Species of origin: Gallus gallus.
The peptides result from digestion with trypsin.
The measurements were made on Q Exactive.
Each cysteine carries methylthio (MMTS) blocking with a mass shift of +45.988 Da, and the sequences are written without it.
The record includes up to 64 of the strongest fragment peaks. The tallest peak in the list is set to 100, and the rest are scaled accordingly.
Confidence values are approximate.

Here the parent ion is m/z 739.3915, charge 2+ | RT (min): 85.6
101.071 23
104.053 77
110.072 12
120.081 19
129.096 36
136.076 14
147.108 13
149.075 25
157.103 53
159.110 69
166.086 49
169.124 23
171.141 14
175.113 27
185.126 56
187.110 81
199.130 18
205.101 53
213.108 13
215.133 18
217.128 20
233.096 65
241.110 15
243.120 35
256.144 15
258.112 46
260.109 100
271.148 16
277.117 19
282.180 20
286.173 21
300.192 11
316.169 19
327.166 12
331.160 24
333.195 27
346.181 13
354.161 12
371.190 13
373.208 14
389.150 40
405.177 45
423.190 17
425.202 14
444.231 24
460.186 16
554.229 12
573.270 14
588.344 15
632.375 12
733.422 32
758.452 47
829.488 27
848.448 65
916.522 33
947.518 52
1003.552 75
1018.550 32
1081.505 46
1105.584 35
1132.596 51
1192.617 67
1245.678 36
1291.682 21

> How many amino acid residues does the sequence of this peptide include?
The peptide has 15 residues.

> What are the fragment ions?
632.375 y6; 733.422 y7; 848.448 y8; 947.518 y9; 1018.550 y10; 1105.584 y11; 1192.617 y12; 1291.682 y13; 187.110 b2; 286.173 b3; 373.208 b4; 159.110 a2; 282.180 int SLV-H2O; 300.192 int SLV

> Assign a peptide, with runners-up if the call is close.
SVVSSAVDTTSLVGR (90%)
Probably mixed in: TMLESSAGLIQTAR, 2+, precursor 739.39. Ions: 233.096 b2; 346.181 b3; 588.344 y5; 758.452 y7; 829.488 y8; 916.522 y9; 1003.552 y10; 1132.596 y11; 1245.678 y12